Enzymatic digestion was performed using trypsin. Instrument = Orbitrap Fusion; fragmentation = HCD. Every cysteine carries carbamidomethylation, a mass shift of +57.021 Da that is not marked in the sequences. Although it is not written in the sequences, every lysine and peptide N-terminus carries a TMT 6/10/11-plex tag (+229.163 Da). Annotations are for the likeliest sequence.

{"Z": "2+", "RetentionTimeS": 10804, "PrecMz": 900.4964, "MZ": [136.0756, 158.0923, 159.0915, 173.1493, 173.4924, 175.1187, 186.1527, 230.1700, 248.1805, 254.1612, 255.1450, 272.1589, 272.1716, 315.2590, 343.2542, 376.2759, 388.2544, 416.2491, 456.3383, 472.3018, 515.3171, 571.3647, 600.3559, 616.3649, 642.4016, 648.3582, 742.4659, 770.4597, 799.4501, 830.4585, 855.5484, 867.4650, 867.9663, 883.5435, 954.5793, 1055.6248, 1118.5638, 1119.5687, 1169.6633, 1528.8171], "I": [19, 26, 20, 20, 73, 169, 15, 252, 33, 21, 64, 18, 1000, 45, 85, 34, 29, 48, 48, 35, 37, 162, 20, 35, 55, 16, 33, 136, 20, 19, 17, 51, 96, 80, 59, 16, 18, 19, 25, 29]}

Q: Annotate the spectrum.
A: 175.1187 y1 +R; 272.1716 y2 +P; 343.2542 b1 +L; 456.3383 b2 +L; 571.3647 b3 +D; 642.4016 b4 +A; 770.4597 b5 +Q; 883.5435 b6 +L; 954.5793 b7 +A; 1055.6248 b8 +T; 1169.6633 b10 +GG; 1528.8171 b13 +IMD; 158.0923 y1-NH3; 254.1612 y2-H2O; 255.1450 y2-NH3; 315.2590 a1; 742.4659 a5; 855.5484 a6; 230.1700 intact tag

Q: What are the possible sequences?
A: LLDAQLATGGIMDPR
Certainty: 0.99

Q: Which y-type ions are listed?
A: y1 and y2.

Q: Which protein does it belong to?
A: Plectin (A0A8D0NHE9), residues 4558 to 4572 (not unique: other genes encoding it, 28).

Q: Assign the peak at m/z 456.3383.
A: The peak at m/z 456.3383 is the ion b2, which here means the first 2 residues (LL), charge 1+.

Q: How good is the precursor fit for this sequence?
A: The mass error is -1.8 ppm, as the calculated m/z is 900.4980.